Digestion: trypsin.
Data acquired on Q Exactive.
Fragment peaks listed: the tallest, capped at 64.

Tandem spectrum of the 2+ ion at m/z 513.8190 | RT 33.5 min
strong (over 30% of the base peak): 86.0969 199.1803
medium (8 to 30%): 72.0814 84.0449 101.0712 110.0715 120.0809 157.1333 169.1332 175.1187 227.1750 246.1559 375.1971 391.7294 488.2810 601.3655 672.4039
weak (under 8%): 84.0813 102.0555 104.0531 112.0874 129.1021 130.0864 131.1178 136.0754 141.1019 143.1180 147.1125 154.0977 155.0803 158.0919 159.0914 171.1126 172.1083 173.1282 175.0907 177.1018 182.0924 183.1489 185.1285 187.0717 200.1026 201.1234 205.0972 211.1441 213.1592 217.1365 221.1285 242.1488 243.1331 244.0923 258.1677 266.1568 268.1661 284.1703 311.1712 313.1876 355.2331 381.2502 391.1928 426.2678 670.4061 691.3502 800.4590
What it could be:
1. LLQAELLAR 0.95
PTMs: none; Molecular formula: C46H83N13O13; Error: +0.1 ppm; Intensity explained: 67%; Bonds covered: 5 of 8; Observed mass: 1025.623 Da; Termini: one end was not made by the enzyme; Residues the ladder does not order: E5-L7
Peak identities:
* 86.0969 = immonium L/I
* 199.1803 = a(2)
* 101.0712 = immonium Q
* 672.4039 = y(6)
* 246.1559 = y(2)
* 175.1187 = y(1)
* 227.1750 = b(2)
* 391.7294 = y(7)-H2O++
* 157.1333 = internal LA-CO
* 601.3655 = y(5)
* 84.0449 = immonium E-H2O
* 185.1285 = internal LA
* 242.1488 = internal LQ
* 158.0919 = y(1)-NH3
* 800.4590 = y(7)
* 200.1026 = internal QA
* 313.1876 = internal LQA
* 355.2331 = b(3)
* 172.1083 = internal QA-CO
* 102.0555 = immonium E
* 426.2678 = b(4)
* 243.1331 = internal EL
* 112.0874 = immonium R-NH3